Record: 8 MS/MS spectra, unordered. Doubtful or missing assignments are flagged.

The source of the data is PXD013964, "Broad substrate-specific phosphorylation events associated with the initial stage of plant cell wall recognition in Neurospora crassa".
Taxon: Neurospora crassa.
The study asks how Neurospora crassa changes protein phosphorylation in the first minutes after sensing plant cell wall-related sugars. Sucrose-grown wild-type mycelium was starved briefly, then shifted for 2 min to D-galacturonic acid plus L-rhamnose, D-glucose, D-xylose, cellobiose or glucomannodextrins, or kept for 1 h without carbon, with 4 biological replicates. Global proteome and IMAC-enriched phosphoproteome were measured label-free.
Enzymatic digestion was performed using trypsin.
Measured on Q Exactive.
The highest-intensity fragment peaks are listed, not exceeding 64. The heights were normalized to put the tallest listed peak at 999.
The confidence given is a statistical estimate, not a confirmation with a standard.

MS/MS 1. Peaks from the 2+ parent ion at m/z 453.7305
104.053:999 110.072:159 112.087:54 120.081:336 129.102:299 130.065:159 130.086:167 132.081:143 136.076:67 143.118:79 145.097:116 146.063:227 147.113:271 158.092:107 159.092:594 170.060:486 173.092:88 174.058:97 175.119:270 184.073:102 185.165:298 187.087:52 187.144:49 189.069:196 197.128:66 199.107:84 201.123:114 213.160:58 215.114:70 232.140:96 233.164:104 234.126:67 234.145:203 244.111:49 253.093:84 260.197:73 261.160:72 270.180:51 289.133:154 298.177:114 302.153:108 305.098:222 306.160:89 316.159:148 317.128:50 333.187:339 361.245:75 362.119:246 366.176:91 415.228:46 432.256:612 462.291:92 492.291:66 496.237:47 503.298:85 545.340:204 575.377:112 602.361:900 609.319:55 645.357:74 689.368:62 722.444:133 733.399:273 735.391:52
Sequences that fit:
1) (ac)-MMGLVTGR, 99%
Precursor error: +0.2 ppm
Intensity explained: 52%
Source protein: Oxysterol-binding protein (NCU03258, Q7RW03)
Location: 1-8
Taxon: Neurospora crassa
Neutral mass: 905.446 Da
Order not fixed by the main ion series: none
Matched peaks: 104.053 -> immonium M | 602.361 -> y(6) | 432.256 -> y(4) | 333.187 -> y(3) | 185.165 -> int. LV-28 | 733.399 -> y(7) | 175.119 -> y(1) | 362.119 -> b(3) | 146.063 -> a(1) | 305.098 -> b(2) | 545.340 -> y(5) | 189.069 -> int. MG | 316.159 -> y(3)-17 | 201.123 -> int. VT | 302.153 -> int. MGL | 158.092 -> y(1)-17 | 174.058 -> b(1) | 232.140 -> y(2) | 215.114 -> y(2)-17 | 213.160 -> int. LV | 112.087 -> immonium R-17 | 270.180 -> int. GLV | 415.228 -> y(4)-17

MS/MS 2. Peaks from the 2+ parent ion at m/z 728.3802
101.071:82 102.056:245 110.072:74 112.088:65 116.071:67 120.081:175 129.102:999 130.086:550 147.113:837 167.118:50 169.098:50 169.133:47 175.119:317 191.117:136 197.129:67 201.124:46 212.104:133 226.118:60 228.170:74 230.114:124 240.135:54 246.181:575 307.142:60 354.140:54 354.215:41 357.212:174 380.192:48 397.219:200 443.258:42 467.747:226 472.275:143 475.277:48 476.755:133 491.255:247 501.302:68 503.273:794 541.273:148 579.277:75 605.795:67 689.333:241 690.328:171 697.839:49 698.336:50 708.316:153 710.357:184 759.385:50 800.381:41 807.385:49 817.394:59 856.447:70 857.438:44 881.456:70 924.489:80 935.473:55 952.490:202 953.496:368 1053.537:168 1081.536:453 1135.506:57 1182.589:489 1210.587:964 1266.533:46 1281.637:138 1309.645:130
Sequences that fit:
1) FAQRPPPSAEEVK, 99%
Precursor error: -4.1 ppm
Intensity explained: 70%
Source protein: Aspartate-semialdehyde dehydrogenase (hom-1, Q7SF95)
Location: 259-271
Taxon: Neurospora crassa
Neutral mass: 1454.746 Da
Order not fixed by the main ion series: F1-R4, P7-S8
Matched peaks: 129.102 -> y(1)-18 | 1210.587 -> b(11) | 147.113 -> y(1) | 503.273 -> b(4) | 246.181 -> y(2) | 130.086 -> y(1)-17 | 1182.589 -> a(11) | 1081.536 -> b(10) | 953.496 -> y(9) | 102.056 -> immonium E | 467.747 -> b(9)-18^2+ | 952.490 -> b(9) | 120.081 -> immonium F | 357.212 -> y(3)-18 | 541.273 -> b(10)^2+ | 191.117 -> a(2) | 476.755 -> b(9)^2+ | 1309.645 -> b(12) | 101.071 -> immonium Q | 579.277 -> int. PPPSAE | 228.170 -> y(2)-18 | 856.447 -> y(8) | 881.456 -> b(8) | 605.795 -> b(11)^2+ | 112.088 -> immonium R-17 | 935.473 -> b(9)-17 | 759.385 -> y(7) | 475.277 -> a(4) | 380.192 -> y(7)^2+

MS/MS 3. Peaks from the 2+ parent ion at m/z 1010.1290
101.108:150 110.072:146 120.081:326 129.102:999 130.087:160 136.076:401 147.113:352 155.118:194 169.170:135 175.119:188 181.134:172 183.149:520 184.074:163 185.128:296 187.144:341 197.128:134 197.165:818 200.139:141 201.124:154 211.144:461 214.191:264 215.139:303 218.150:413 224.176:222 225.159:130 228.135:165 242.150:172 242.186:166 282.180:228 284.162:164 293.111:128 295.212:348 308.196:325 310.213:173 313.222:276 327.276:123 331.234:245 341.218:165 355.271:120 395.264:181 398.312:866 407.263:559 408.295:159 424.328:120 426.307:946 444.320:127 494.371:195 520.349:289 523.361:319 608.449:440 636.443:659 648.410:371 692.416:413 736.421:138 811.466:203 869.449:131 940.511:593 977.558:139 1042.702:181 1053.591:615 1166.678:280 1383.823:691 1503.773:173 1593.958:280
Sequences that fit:
1) KLALPIPPIVLQYEIIAK, 99%
Precursor error: -5.4 ppm
Intensity explained: 62%
Source protein: phosphoserine transaminase (ser-7, Q7RWH9)
Location: 278-295
Taxon: Neurospora crassa
Neutral mass: 2018.243 Da
Order not fixed by the main ion series: K1-L2, P7-V10, L11-Q12, Y13-E14
Matched peaks: 129.102 -> y(1)-18 | 426.307 -> b(4) | 398.312 -> a(4) | 1383.823 -> y(12) | 636.443 -> b(6) | 407.263 -> int. PPIV | 608.449 -> a(6) | 692.416 -> y(12)^2+ | 218.150 -> y(2) | 136.076 -> immonium Y | 648.410 -> int. PPIVLQ | 147.113 -> y(1) | 295.212 -> b(3)-18 | 308.196 -> int. PIP | 523.361 -> b(5) | 520.349 -> int. PPIVL | 1593.958 -> y(14) | 313.222 -> b(3) | 214.191 -> a(2) | 331.234 -> y(3) | 282.180 -> int. ALP | 224.176 -> b(2)-18 | 1042.702 -> b(10) | 395.264 -> int. LALP | 310.213 -> int. PIV | 242.186 -> b(2) | 341.218 -> int. VLQ | 130.087 -> y(1)-17 | 408.295 -> b(4)-18 | 201.124 -> y(2)-17 | 101.108 -> a(1) | 200.139 -> y(2)-18 | 977.558 -> y(8) | 736.421 -> y(6) | 225.159 -> b(2)-17 | 444.320 -> y(4)

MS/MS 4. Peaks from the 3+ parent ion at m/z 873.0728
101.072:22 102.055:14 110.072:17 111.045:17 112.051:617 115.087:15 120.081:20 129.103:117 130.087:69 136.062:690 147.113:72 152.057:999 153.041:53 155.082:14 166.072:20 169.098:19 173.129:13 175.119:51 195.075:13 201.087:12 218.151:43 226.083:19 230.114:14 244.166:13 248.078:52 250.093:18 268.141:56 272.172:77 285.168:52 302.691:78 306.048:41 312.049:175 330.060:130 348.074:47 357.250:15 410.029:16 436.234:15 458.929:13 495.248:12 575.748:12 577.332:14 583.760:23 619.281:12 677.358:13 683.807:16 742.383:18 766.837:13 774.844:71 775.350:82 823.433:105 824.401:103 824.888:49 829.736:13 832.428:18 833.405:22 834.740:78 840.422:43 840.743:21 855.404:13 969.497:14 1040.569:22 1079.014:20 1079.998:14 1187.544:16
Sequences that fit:
1) QRPAPTS(ph)DDSEAEIAARPNANQAK, 45%
2) QRPAPT(ph)SDDSEAEIAARPNANQAK, 25%
3) QRPAPTSDDS(ph)EAEIAARPNANQAK, 20%
Localization is not certain.
Source protein: Rad50/SbcC-type AAA domain-containing protein (NCU02402, Q7S4N3)
Location: 20-43
Taxon: Neurospora crassa
Neutral mass: 2616.197 Da
Matched peaks, taking the likeliest candidate: 129.103 -> y(1)-18 | 147.113 -> y(1) | 130.087 -> y(1)-17 | 268.141 -> b(2)-17 | 285.168 -> b(2) | 218.151 -> y(2) | 840.422 -> p-98^3+ | 583.760 -> b(11)-98^2+ | 1040.569 -> y(10) | 101.072 -> a(1) | 742.383 -> y(7) | 683.807 -> b(13)-98^2+ | 436.234 -> b(4)-17 | 577.332 -> y(11)^2+ | 102.055 -> immonium E | 677.358 -> y(13)^2+ | 619.281 -> b(12)-98^2+

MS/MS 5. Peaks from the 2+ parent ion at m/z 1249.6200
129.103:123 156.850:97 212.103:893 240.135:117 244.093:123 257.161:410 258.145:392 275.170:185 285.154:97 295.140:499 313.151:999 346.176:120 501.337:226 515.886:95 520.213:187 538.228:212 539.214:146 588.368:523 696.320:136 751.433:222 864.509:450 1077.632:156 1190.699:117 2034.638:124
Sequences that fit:
1) ENPNTWGC(cam)YSVLNVLYSLIQK, 90%
Precursor error: -2.3 ppm
Intensity explained: 78%
Source protein: Eukaryotic translation initiation factor 3 subunit L (NCU06279, Q7SB62)
Location: 141-161
Taxon: Neurospora crassa
Neutral mass: 2497.225 Da
Order not fixed by the main ion series: E1-N2, P3-V11, N13-V14, Q20-K21
Matched peaks: 313.151 -> a(3) | 212.103 -> int. NP | 588.368 -> y(5) | 864.509 -> y(7) | 257.161 -> y(2)-18 | 258.145 -> y(2)-17 | 501.337 -> y(4) | 751.433 -> y(6) | 538.228 -> b(5)-18 | 275.170 -> y(2) | 1077.632 -> y(9) | 539.214 -> b(5)-17 | 129.103 -> y(1)-18 | 244.093 -> b(2) | 1190.699 -> y(10)

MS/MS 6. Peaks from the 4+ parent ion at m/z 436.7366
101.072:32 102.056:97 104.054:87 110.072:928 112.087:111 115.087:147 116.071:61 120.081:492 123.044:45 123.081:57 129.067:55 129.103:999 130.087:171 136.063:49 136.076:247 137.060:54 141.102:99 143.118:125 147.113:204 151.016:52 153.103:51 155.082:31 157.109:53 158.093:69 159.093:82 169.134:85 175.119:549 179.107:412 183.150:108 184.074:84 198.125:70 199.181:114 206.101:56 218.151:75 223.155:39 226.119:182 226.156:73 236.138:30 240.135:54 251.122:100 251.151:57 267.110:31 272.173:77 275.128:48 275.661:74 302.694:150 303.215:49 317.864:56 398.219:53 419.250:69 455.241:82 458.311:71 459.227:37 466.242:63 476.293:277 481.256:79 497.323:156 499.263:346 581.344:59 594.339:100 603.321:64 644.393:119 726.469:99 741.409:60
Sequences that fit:
1) RTAST(ph)PVPQTKPKPR, 45%
2) RTAS(ph)TPVPQTKPKPR, 35%
3) RT(ph)ASTPVPQTKPKPR, 10%
Localization is not certain.
Source protein: Sporulation-specific protein 6 (NCU05972, Q7S033)
Location: 628-642
Taxon: Neurospora crassa
Neutral mass: 1742.917 Da
Matched peaks, taking the likeliest candidate: 175.119 -> y(1) | 499.263 -> b(5)-98 | 476.293 -> y(8)^2+ | 497.323 -> y(4) | 112.087 -> immonium R-17 | 726.469 -> y(6) | 272.173 -> y(2) | 419.250 -> y(7)-17^2+ | 158.093 -> y(1)-17 | 317.864 -> y(8)^3+ | 157.109 -> y(1)-18 | 398.219 -> b(4)-18 | 101.072 -> immonium Q

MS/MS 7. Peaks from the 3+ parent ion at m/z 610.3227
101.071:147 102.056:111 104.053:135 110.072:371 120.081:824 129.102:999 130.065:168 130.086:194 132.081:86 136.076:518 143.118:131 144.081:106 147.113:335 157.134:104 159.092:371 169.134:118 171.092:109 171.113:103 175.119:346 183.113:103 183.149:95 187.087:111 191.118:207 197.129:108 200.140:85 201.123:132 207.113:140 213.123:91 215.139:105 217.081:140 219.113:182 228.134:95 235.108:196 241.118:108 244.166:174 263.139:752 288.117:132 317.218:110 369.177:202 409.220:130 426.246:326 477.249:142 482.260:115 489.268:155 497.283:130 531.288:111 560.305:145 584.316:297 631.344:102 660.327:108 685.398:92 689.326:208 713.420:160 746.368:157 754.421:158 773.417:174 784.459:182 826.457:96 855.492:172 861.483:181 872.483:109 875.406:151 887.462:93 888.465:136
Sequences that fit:
1) KVVDTVAAAVEDAAGDAVK, 90%
Precursor error: -6.3 ppm
Intensity explained: 25%
Source protein: Uncharacterized protein (NCU00072, Q7RX78)
Location: 9-27
Taxon: Neurospora crassa
Neutral mass: 1827.946 Da
Order not fixed by the main ion series: K1-A7, G15-D16, A17-V18
Matched peaks: 129.102 -> y(1)-18 | 147.113 -> y(1) | 130.086 -> y(1)-17 | 784.459 -> b(8) | 855.492 -> b(9) | 713.420 -> b(7) | 746.368 -> y(8) | 489.268 -> y(5) | 875.406 -> y(9) | 560.305 -> y(6) | 102.056 -> immonium E | 317.218 -> y(3) | 631.344 -> y(7) | 213.123 -> b(4)-17^2+

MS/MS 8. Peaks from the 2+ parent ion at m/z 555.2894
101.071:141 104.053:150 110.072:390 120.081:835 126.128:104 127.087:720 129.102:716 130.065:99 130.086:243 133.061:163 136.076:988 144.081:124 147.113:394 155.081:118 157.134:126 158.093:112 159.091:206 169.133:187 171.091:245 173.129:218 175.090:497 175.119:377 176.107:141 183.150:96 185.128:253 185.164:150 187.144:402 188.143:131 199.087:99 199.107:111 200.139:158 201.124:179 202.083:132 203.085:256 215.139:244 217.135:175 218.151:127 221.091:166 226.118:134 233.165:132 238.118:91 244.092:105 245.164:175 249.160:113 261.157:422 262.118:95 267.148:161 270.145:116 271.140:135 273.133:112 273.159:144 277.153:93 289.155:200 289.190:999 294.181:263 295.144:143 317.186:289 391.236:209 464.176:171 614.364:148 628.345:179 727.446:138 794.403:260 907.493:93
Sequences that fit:
1) AMISNFDIAK, 90%
Precursor error: +5.0 ppm
Intensity explained: 27%
Source protein: NAD-specific glutamate dehydrogenase (gdh-1, P00365)
Location: 768-777
Taxon: Neurospora crassa
Neutral mass: 1108.564 Da
Order not fixed by the main ion series: A1-M2, S4-I8
Matched peaks: 120.081 -> immonium F | 129.102 -> y(1)-18 | 175.090 -> a(2) | 147.113 -> y(1) | 794.403 -> y(7) | 203.085 -> b(2) | 130.086 -> y(1)-17 | 201.124 -> y(2)-17 | 464.176 -> int. SNFD | 200.139 -> y(2)-18 | 104.053 -> immonium M | 218.151 -> y(2) | 907.493 -> y(8)